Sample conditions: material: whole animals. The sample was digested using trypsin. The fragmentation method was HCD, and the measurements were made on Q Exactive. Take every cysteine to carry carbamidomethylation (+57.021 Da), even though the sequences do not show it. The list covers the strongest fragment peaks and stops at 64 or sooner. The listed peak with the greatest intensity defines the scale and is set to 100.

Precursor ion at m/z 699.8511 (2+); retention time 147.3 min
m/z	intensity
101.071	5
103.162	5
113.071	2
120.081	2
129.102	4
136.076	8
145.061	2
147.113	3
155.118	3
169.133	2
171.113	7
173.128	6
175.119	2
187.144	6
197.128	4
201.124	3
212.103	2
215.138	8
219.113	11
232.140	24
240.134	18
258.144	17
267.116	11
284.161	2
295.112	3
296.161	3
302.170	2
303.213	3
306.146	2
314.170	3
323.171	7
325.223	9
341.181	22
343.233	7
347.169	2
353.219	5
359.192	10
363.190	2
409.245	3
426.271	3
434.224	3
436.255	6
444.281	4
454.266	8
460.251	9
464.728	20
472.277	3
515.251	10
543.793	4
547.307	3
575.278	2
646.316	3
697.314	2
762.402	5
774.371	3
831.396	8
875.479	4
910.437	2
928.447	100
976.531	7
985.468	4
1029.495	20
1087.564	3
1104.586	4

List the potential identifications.
YMQTLSQIASEK
Estimated probability: 0.99

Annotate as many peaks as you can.
  101.071 immonium Q
  129.102 y1-H2O
  136.076 immonium Y
  147.113 y1
  258.144 y2-H2O
  267.116 a2
  295.112 b2
  363.190 y3
  434.224 y4
  543.793 y10-H2O++
  547.307 y5
  762.402 y7
  875.479 y8
  976.531 y9
  1087.564 y10-NH3
  1104.586 y10

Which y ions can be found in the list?
y1, y3, y4, y5, y7, y8, y9 and y10.

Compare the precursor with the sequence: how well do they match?
Against the calculated m/z of 699.8503, the error is +1.1 ppm.